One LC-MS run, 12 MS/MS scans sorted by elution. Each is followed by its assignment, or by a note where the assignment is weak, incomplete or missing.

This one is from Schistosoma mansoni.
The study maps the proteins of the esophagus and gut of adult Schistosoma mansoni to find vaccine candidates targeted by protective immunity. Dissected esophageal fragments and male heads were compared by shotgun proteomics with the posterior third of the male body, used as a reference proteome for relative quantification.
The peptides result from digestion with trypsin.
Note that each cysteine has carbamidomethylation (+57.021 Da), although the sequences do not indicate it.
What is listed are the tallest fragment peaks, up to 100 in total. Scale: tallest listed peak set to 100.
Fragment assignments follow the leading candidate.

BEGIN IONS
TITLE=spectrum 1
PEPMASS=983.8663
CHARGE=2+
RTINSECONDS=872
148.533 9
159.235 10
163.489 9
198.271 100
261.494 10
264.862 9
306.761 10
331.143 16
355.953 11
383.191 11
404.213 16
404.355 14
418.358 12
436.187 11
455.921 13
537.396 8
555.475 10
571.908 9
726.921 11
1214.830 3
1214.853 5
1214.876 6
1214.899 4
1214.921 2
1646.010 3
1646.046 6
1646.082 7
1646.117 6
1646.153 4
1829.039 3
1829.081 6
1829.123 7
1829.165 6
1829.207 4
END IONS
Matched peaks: 436.187 = y(3)+ +CEK; 331.143 = b(3)+ +AVC
Possible peptides:
1. AVCDCQHNTCGNNCEK (prob. 0.60)

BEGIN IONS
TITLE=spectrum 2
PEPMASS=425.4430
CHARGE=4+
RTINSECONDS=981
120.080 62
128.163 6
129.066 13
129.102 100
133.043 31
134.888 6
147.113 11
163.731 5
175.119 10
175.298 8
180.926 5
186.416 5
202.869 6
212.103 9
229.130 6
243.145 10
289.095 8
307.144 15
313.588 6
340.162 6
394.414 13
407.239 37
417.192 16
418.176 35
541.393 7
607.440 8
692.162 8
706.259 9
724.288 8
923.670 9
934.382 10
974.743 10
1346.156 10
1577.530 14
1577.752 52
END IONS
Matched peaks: 147.113 = y(1)+ +K; 307.144 = y(2)+ +C; 934.382 = y(7)+; 243.145 = b(3)+ +KGG; 129.102 = y(1)-H2O+; 417.192 = y(3)-H2O+; 418.176 = y(3)-NH3+; 706.259 = y(5)-NH3+; 340.162 = int. PNQ; 120.080 = imm. F; 133.043 = imm. C(cam)
Possible peptides:
1. KGGFCSKPNQCQCK (prob. 0.90)
Error: -0.4 ppm | Protein's organism: Schistosoma mansoni

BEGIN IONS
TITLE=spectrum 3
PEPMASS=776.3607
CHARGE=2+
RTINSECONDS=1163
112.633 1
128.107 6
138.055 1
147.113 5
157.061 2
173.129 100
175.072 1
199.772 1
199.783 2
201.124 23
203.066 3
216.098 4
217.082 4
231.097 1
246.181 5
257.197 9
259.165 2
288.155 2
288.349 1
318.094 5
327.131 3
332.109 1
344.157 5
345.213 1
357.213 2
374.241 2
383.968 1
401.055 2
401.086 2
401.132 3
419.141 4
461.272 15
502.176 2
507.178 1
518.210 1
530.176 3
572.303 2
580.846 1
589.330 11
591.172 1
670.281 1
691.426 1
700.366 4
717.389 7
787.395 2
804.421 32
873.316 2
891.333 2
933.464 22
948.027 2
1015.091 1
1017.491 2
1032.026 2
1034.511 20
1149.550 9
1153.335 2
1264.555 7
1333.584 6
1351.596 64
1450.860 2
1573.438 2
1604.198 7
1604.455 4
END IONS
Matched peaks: 147.113 = y(1)+ +K; 246.181 = y(2)+ +V; 374.241 = y(3)+ +Q; 461.272 = y(4)+ +S; 589.330 = y(5)+ +Q; 717.389 = y(6)+ +Q; 804.421 = y(7)+ +S; 933.464 = y(8)+ +E; 1034.511 = y(9)+ +T; 1264.555 = y(11)+ +DD; 1351.596 = y(12)+ +S; 201.124 = b(2)+ +TV; 288.155 = b(3)+ +S; 518.210 = b(5)+ +DD; 357.213 = y(3)-NH3+; 572.303 = y(5)-NH3+; 700.366 = y(6)-NH3+; 787.395 = y(7)-NH3+; 1017.491 = y(9)-NH3+; 1333.584 = y(12)-H2O+; 173.129 = a(2)+; 175.072 = int. SD-CO; 203.066 = int. SD; 216.098 = int. SQ; 217.082 = int. DT; 231.097 = int. TE; 318.094 = int. SDD; 332.109 = int. DDT; 344.157 = int. SQQ; 419.141 = int. SDDT
Possible peptides:
1. TVSDDTESQQSQVK (prob. 0.99)
Error: +0.5 ppm | Protein's organism: Schistosoma mansoni

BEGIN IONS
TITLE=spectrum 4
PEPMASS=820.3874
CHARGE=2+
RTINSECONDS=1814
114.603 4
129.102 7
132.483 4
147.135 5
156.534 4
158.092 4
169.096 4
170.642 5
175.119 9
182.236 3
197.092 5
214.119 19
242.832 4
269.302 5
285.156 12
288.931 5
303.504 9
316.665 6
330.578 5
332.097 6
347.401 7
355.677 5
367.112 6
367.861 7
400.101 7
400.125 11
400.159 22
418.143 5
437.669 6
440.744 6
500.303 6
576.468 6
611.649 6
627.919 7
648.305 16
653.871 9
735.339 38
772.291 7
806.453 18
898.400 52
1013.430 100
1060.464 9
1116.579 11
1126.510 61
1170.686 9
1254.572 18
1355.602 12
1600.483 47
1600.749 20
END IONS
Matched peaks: 175.119 = y(1)+ +R; 648.305 = y(6)+; 735.339 = y(7)+ +S; 898.400 = y(8)+ +Y; 1013.430 = y(9)+ +D; 1126.510 = y(10)+ +I; 1254.572 = y(11)+ +Q; 214.119 = b(2)+ +VN; 285.156 = b(3)+ +A; 158.092 = y(1)-NH3+; 197.092 = b(2)-NH3+
Possible peptides:
1. VNATQIDYSSGNQSR (prob. 0.99)
Error: +0.3 ppm | Protein's organism: Schistosoma mansoni

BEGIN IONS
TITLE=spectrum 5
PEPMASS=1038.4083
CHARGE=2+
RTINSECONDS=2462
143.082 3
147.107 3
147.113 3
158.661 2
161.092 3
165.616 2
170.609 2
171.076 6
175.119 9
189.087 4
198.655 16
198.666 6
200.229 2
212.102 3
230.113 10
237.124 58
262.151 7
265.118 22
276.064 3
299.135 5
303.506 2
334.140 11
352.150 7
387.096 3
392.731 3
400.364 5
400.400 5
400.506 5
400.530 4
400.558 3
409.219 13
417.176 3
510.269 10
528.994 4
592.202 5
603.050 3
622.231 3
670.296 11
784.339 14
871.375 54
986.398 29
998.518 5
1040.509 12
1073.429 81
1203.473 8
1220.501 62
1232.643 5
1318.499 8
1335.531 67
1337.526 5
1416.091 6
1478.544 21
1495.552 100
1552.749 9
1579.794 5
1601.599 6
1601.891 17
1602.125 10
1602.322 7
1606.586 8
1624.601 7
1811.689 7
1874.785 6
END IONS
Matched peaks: 175.119 = y(1)+ +R; 262.151 = y(2)+ +S; 409.219 = y(3)+ +F; 510.269 = y(4)+ +T; 670.296 = y(5)+ +C; 784.339 = y(6)+ +N; 871.375 = y(7)+ +S; 986.398 = y(8)+ +D; 1073.429 = y(9)+ +S; 1220.501 = y(10)+ +F; 1335.531 = y(11)+ +D; 1495.552 = y(12)+ +C; 1811.689 = y(15)+ +STQ; 265.118 = b(2)+ +TY; 352.150 = b(3)+ +S; 1203.473 = y(10)-NH3+; 1318.499 = y(11)-NH3+; 1478.544 = y(12)-NH3+; 1606.586 = y(13)-NH3+; 334.140 = b(3)-H2O+; 237.124 = a(2)+; 161.092 = int. ST-CO; 171.076 = int. ST-H2O; 189.087 = int. ST; 212.102 = int. TQ-H2O; 230.113 = int. TQ; 276.064 = int. CD
Possible peptides:
1. TYSTQCDFSDSNCTFSR (prob. 0.99)
Error: +1.1 ppm | Protein's organism: Schistosoma mansoni

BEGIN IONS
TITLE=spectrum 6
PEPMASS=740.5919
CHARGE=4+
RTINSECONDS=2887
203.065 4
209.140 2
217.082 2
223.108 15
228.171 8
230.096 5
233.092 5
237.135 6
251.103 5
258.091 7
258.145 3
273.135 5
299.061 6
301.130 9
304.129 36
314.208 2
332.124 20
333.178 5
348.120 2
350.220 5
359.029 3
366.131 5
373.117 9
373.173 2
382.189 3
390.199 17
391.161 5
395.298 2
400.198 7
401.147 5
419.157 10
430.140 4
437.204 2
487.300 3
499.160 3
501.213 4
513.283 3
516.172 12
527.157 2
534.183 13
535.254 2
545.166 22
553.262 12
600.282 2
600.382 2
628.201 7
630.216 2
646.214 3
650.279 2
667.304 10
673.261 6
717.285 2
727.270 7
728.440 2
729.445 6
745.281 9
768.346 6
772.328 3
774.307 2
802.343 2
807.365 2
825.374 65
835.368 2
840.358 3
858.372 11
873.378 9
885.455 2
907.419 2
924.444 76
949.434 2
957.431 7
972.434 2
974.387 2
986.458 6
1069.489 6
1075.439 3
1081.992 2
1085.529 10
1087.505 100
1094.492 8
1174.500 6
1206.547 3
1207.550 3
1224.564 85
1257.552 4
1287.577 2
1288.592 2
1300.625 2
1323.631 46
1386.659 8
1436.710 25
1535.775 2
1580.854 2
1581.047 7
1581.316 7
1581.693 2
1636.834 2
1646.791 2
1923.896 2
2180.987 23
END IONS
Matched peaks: 333.178 = y(3)+ +GEK; 390.199 = y(4)+ +G; 553.262 = y(5)+ +Y; 667.304 = y(6)+ +N; 768.346 = y(7)+ +T; 825.374 = y(8)+ +G; 924.444 = y(9)+ +V; 1087.505 = y(10)+ +Y; 1224.564 = y(11)+ +H; 1323.631 = y(12)+ +V; 1436.710 = y(13)+ +I; 1535.775 = y(14)+ +V; 1636.834 = y(15)+ +T; 1923.896 = y(18)+ +DGD; 2180.987 = y(20)+ +PC; 258.145 = y(2)-H2O+; 373.173 = y(4)-NH3+; 535.254 = y(5)-H2O+; 650.279 = y(6)-NH3+; 807.365 = y(8)-H2O+; 907.419 = y(9)-NH3+; 1069.489 = y(10)-H2O+; 1206.547 = y(11)-H2O+; 1207.550 = y(11)-NH3+; 1081.992 = y(20)-H2O++; 332.124 = b(3)-H2O+; 419.157 = b(4)-H2O+; 534.183 = b(5)-H2O+; 203.065 = int. SD; 209.140 = int. VH-CO; 217.082 = int. DT; 223.108 = int. YS-CO; 228.171 = int. VK; 230.096 = int. PC-CO; 233.092 = int. YS-H2O; 237.135 = int. VH; 251.103 = int. YS; 258.091 = int. PC; 273.135 = int. HY-CO; 301.130 = int. HY; 314.208 = int. TVI; 348.120 = int. YSD-H2O; 350.220 = int. IVH; 366.131 = int. YSD; 373.117 = int. PCD; 400.198 = int. VHY; 430.140 = int. PCDG; 501.213 = int. KPCD; 513.283 = int. IVHY; 545.166 = int. PCDGD; 646.214 = int. PCDGDT
Possible peptides:
1. EGYSDVKPCDGDTVIVHYVGTNYGGEK (prob. 0.99)
Error: +1.5 ppm

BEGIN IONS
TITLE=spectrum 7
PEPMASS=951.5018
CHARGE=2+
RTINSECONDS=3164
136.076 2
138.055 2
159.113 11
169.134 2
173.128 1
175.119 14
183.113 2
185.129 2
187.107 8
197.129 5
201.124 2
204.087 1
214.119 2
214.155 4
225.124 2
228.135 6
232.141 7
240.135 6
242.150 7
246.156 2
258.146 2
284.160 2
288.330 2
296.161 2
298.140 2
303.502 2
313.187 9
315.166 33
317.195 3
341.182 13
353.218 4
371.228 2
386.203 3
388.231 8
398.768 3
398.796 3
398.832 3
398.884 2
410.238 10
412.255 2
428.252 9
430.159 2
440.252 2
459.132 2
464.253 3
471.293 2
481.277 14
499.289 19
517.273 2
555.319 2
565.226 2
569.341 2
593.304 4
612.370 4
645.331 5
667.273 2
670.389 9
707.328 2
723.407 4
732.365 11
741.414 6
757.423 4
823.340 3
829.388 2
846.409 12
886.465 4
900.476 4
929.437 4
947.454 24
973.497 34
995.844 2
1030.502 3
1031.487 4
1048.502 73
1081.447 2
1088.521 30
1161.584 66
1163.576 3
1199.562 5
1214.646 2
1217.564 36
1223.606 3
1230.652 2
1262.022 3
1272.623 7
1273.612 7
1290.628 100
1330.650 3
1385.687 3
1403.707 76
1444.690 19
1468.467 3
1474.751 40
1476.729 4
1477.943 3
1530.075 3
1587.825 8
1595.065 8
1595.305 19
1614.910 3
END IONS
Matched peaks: 175.119 = y(1)+ +R; 246.156 = y(2)+ +A; 317.195 = y(3)+ +A; 388.231 = y(4)+ +A; 517.273 = y(5)+ +E; 645.331 = y(6)+ +Q; 732.365 = y(7)+ +S; 846.409 = y(8)+ +N; 947.454 = y(9)+ +T; 1048.502 = y(10)+ +T; 1161.584 = y(11)+ +I; 1290.628 = y(12)+ +E; 1403.707 = y(13)+ +I; 1474.751 = y(14)+ +A; 1587.825 = y(15)+ +L; 187.107 = b(2)+ +SV; 315.166 = b(3)+ +Q; 428.252 = b(4)+ +L; 499.289 = b(5)+ +A; 612.370 = b(6)+ +I; 741.414 = b(7)+ +E; 829.388 = y(8)-NH3+; 929.437 = y(9)-H2O+; 1272.623 = y(12)-H2O+; 1273.612 = y(12)-NH3+; 298.140 = b(3)-NH3+; 410.238 = b(4)-H2O+; 481.277 = b(5)-H2O+; 723.407 = b(7)-H2O+; 159.113 = a(2)+; 471.293 = a(5)+; 185.129 = int. LA; 214.119 = int. AAA; 214.155 = int. QL-CO; 228.135 = int. VQ; 242.150 = int. QL; 313.187 = int. QLA; 412.255 = int. VQLA
Possible peptides:
1. SVQLAIEITTNSQEAAAR (prob. 0.99)
Error: +1.9 ppm

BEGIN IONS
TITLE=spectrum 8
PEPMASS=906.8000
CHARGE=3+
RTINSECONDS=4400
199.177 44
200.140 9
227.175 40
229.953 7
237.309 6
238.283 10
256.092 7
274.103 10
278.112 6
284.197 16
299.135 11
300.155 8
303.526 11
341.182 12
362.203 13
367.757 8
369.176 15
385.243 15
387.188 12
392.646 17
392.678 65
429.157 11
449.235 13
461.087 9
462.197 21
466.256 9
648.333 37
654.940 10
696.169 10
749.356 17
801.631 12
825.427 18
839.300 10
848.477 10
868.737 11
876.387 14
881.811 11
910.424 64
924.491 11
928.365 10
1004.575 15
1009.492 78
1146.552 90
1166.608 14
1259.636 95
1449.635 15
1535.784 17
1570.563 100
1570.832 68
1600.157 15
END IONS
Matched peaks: 362.203 = y(3)+ +NTK; 449.235 = y(4)+ +S; 648.333 = y(6)+ +AQ; 910.424 = y(8)+ +FD; 1009.492 = y(9)+ +V; 1146.552 = y(10)+ +H; 1259.636 = y(11)+ +I; 1535.784 = y(13)+ +YI; 227.175 = b(2)+ +LL; 284.197 = b(3)+ +G; 199.177 = a(2)+; 256.092 = int. GES-H2O; 274.103 = int. GES; 278.112 = int. NY; 299.135 = int. NSP; 300.155 = int. LGE; 387.188 = int. LGES; 462.197 = int. PSNY
Possible peptides:
1. LLGESLANSPSNYIIHVFDAQSNTK (prob. 0.90)
Error: +4.5 ppm | Protein's organism: Schistosoma mansoni

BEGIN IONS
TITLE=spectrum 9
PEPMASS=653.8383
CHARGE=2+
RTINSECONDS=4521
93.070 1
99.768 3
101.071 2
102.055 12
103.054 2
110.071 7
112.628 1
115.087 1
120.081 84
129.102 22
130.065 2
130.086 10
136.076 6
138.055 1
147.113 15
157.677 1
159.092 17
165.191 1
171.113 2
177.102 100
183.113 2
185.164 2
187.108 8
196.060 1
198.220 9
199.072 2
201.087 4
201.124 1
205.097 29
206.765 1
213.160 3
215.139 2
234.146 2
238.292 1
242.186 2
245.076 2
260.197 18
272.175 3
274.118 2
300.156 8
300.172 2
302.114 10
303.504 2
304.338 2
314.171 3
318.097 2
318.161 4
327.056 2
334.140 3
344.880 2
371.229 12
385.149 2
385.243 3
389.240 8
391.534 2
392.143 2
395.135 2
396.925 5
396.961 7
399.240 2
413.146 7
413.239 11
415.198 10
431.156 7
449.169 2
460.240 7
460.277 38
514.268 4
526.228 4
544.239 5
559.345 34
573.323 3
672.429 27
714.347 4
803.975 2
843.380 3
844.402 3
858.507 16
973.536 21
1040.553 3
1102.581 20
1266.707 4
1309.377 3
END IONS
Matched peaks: 147.113 = y(1)+ +K; 260.197 = y(2)+ +I; 389.240 = y(3)+ +E; 460.277 = y(4)+ +A; 559.345 = y(5)+ +V; 672.429 = y(6)+ +L; 858.507 = y(7)+ +W; 973.536 = y(8)+ +D; 1102.581 = y(9)+ +E; 205.097 = b(2)+ +GF; 334.140 = b(3)+ +E; 449.169 = b(4)+ +D; 129.102 = y(1)-H2O+; 130.086 = y(1)-NH3+; 242.186 = y(2)-H2O+; 371.229 = y(3)-H2O+; 431.156 = b(4)-H2O+; 177.102 = a(2)+; 171.113 = int. VA; 185.164 = int. LV-CO; 201.087 = int. AE; 213.160 = int. LV; 245.076 = int. ED; 272.175 = int. WL-CO; 274.118 = int. DW-CO; 300.156 = int. VAE; 300.172 = int. WL; 302.114 = int. DW; 314.171 = int. AEI; 392.143 = int. FED; 399.240 = int. WLV; 413.239 = int. LVAE; 415.198 = int. DWL; 514.268 = int. DWLV; 544.239 = int. EDWL; 102.055 = imm. E; 120.081 = imm. F; 159.092 = imm. W
Possible peptides:
1. GFEDWLVAEIK (prob. 0.99)
Error: +1.2 ppm | Protein's organism: Schistosoma mansoni

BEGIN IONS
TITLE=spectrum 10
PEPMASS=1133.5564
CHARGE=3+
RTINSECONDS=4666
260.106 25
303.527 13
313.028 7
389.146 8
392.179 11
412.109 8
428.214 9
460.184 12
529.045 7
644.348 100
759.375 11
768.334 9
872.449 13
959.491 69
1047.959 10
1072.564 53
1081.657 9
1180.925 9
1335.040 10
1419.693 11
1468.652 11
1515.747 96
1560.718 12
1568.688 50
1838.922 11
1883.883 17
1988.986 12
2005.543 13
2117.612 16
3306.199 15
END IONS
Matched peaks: 644.348 = y(6)+; 759.375 = y(7)+ +D; 872.449 = y(8)+ +L; 959.491 = y(9)+ +S; 1072.564 = y(10)+ +I; 1515.747 = y(14)+; 260.106 = b(3)+ +MGA; 389.146 = b(4)+ +E; 460.184 = b(5)+ +A; 1883.883 = b(18)+; 428.214 = y(8)-NH3++
Possible peptides:
1. MGAEAVLALMDADRDPNLPSCVISLDGNQAVR (prob. 0.90)
Error: +1.3 ppm

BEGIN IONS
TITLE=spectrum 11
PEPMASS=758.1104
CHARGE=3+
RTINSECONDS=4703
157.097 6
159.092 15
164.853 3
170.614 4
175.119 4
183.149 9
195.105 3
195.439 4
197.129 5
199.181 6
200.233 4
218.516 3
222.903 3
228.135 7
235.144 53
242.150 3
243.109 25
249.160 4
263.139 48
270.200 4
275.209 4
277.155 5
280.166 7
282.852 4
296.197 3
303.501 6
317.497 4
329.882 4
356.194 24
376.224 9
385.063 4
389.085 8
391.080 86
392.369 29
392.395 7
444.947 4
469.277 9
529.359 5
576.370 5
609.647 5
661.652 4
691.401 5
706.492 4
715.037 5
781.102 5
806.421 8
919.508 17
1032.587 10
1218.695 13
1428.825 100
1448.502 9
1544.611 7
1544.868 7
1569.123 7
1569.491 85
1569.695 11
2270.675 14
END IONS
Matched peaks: 275.209 = y(2)+ +KK; 576.370 = y(5)+ +TSI; 691.401 = y(6)+ +D; 806.421 = y(7)+ +D; 919.508 = y(8)+ +L; 1032.587 = y(9)+ +L; 1218.695 = y(11)+ +SV; 1428.825 = y(13)+ +PI; 263.139 = b(2)+ +VY; 376.224 = b(3)+ +L; 235.144 = a(2)+; 356.194 = int. LNQ; 469.277 = int. LLNQ
Possible peptides:
1. VYLLNQLPISVLLDDTSIKK (prob. 0.99)
Error: +0.2 ppm | Protein's organism: Schistosoma mansoni

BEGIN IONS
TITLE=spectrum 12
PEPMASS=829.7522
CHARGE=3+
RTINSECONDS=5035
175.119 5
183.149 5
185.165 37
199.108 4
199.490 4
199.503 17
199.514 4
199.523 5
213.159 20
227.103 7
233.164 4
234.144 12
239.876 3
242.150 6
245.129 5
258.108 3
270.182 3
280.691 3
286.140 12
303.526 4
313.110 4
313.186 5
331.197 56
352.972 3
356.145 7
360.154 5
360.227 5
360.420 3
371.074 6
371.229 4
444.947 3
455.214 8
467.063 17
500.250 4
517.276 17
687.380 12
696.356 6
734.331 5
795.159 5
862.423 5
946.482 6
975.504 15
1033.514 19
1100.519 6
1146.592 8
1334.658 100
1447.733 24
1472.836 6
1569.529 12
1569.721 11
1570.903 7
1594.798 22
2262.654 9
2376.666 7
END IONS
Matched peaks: 234.144 = y(2)+ +SK; 331.197 = y(3)+ +P; 517.276 = y(4)+ +W; 687.380 = y(6)+ +GL; 946.482 = y(8)+ +QM; 1033.514 = y(9)+ +S; 1146.592 = y(10)+ +L; 242.150 = b(3)+ +AGL; 696.356 = b(7)+; 313.186 = y(3)-H2O+; 500.250 = y(4)-NH3+; 356.145 = int. PEE; 455.214 = int. PEEV
Possible peptides:
1. AGLPEEVSSTQEILSQMGLWPSK (prob. 0.90)
Error: -0.6 ppm
Looks chimeric with: VIGDLGQVLFLPFDLKDDESLR, charge 3, m/z 830.45; its peaks: 175.119 = y(1)+; 213.159 = b(2)+; 270.182 = b(3)+; 734.331 = y(6)+; 862.423 = y(7)+; 975.504 = y(8)+; 1334.658 = y(11)+; 1447.733 = y(12)+